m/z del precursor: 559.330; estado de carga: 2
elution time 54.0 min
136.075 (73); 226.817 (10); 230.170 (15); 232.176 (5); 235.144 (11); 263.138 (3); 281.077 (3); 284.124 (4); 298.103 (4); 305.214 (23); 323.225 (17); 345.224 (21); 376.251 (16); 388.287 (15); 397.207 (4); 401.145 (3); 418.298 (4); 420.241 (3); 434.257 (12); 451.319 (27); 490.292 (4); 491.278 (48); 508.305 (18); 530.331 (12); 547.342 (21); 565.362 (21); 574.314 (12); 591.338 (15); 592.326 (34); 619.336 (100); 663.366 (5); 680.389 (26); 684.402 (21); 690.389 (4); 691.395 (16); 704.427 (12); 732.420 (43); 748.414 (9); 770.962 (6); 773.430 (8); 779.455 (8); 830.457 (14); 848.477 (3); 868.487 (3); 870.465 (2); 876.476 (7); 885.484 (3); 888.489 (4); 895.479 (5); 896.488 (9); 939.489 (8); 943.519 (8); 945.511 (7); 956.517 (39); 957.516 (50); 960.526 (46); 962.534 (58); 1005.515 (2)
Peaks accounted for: y_3 +GLR (345.22), y_6 +LPE (684.40), b_1 +[+304.2071]-E (434.26), b_2 +L (547.34), b_4 +PE (773.43), b_5 +G (830.46), tag ion (305.21)
Likeliest peptide: [+304.2071]-ELPEGLR
P(correct): 0.75
Precursor neutral mass: 1116.645 Da

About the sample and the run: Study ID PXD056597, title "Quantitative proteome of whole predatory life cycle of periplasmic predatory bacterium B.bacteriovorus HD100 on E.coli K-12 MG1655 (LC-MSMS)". Species of origin: Bdellovibrio bacteriovorus HD100. Sample details: strain: HD100 and K-12 MG1655; material: cell pellet; genotype: wild type; medium: Ca/HEPES buffer. Proteins were cut into peptides with trypsin. Measurements were performed with Orbitrap Fusion Lumos as the instrument.